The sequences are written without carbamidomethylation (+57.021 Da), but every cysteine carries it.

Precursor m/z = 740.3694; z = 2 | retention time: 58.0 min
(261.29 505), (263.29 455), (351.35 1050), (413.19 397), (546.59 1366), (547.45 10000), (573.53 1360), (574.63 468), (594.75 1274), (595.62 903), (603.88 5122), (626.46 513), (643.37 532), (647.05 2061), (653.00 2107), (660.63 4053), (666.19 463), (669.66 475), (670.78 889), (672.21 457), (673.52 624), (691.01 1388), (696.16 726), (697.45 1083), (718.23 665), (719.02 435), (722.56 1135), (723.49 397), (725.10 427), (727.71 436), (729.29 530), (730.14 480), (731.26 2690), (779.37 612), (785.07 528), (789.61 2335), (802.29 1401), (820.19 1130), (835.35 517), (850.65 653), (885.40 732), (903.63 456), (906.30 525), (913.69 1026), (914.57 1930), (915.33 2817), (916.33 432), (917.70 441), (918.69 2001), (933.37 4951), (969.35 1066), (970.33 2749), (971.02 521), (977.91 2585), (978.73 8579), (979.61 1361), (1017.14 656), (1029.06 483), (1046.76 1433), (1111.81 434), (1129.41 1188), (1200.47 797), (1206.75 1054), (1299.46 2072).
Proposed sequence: SWCQEELPVAVR[+6.0201]
P(correct): 99%
Modified residues: a heavy SILAC label on R12
Error: -2.8 ppm
Backbone bonds with an ion: 9 of 11
Source protein: Stalled ribosome sensor GCN1 (Gcn1, E9PVA8)
Position in protein: 937-948
Observed mass: 1478.724 Da
Order not shown by the fragments: S1-W2, P8-V9
Identified fragments:
(261.29 505) (unknown), (263.29 455) (y2-NH3), (351.35 1050) (y3), (413.19 397) (unknown), (546.59 1366) (unknown), (547.45 10000) (y5), (573.53 1360) (unknown), (574.63 468) (unknown), (594.75 1274) (unknown), (595.62 903) (unknown), (603.88 5122) (y10^2+), (626.46 513) (unknown), (643.37 532) (y6-NH3), (647.05 2061) (unknown), (653.00 2107) (unknown), (660.63 4053) (y6), (666.19 463) (unknown), (669.66 475) (unknown), (670.78 889) (unknown), (672.21 457) (unknown), (673.52 624) (unknown), (691.01 1388) (unknown), (696.16 726) (unknown), (697.45 1083) (unknown), (718.23 665) (unknown), (719.02 435) (unknown), (722.56 1135) (unknown), (723.49 397) (unknown), (725.10 427) (unknown), (727.71 436) (unknown), (729.29 530) (unknown), (730.14 480) (unknown), (731.26 2690) (precursor-H2O^2+), (779.37 612) (unknown), (785.07 528) (unknown), (789.61 2335) (y7), (802.29 1401) (b6-H2O), (820.19 1130) (b6), (835.35 517) (unknown), (850.65 653) (unknown), (885.40 732) (unknown), (903.63 456) (unknown), (906.30 525) (unknown), (913.69 1026) (unknown), (914.57 1930) (unknown), (915.33 2817) (b7-H2O), (916.33 432) (unknown), (917.70 441) (unknown), (918.69 2001) (y8), (933.37 4951) (b7), (969.35 1066) (unknown), (970.33 2749) (unknown), (971.02 521) (unknown), (977.91 2585) (unknown), (978.73 8579) (unknown), (979.61 1361) (unknown), (1017.14 656) (unknown), (1029.06 483) (unknown), (1046.76 1433) (y9), (1111.81 434) (unknown), (1129.41 1188) (b9), (1200.47 797) (b10), (1206.75 1054) (y10), (1299.46 2072) (b11).

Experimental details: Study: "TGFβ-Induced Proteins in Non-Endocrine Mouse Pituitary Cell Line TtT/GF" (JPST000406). Taxon: Mus musculus. The sample: strain: TtT/GF; material: cultured cells; silac mix: vehicle (light) and TGFβ (heavy); fraction: fraction 4. Digestion protease: trypsin. The instrument was LTQ Orbitrap. MS2 resolution: low (0.5 m/z tolerance).